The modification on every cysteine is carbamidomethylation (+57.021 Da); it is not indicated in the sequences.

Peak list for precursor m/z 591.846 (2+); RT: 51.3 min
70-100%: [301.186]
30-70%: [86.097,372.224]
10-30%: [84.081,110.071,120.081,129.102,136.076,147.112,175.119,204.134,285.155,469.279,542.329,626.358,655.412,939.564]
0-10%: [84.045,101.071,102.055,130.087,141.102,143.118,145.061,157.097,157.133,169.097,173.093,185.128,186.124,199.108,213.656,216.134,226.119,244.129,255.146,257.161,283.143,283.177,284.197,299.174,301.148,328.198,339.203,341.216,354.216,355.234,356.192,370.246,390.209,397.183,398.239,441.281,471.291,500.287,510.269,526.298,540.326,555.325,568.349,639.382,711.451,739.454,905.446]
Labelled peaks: 147.112: y1 +K, 204.134: y2 +G, 301.186: y3 +P, 372.224: y4 +A, 471.291: y5 +V, 542.329: y6 +A, 655.412: y7 +L, 939.564: y11, 145.061: b2 +SG, 244.129: b3 +V, 301.148: b4 +G, 129.102: y1-H2O, 130.087: y1-NH3, 186.124: y2-H2O, 283.177: y3-H2O, 354.216: y4-H2O, 226.119: b3-H2O, 283.143: b4-H2O, 397.183: b6-H2O, 510.269: b7-H2O, 216.134: a3, 141.102: internal AP-CO, 157.097: internal GV, 157.133: internal LA-CO, 169.097: internal AP, 185.128: internal LA, 284.197: internal GIL, 285.155: internal GGGI, 339.203: internal AVAP, 341.216: internal GGIL, 355.234: internal GILA, 84.081: K-NH3 immonium, 86.097: L/I immonium
Rank 1: SGVGGGILAVAPGK
Certainty: 99%
PTMs: none; Chemical formula: C52H91N15O16; Calculated mass: 1181.6768 Da; Share of listed intensity explained: 69%; Order not shown by the fragments: S1-G2, G5-I7

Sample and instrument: Sample species: Hyphomicrobium sp. MC8b. The sample: strain: MC8b; material: cells; medium: mineral minimal medium; time: exponential phase; genome: PRJEB40967. The proteins had been digested by trypsin. Run on Q Exactive HF.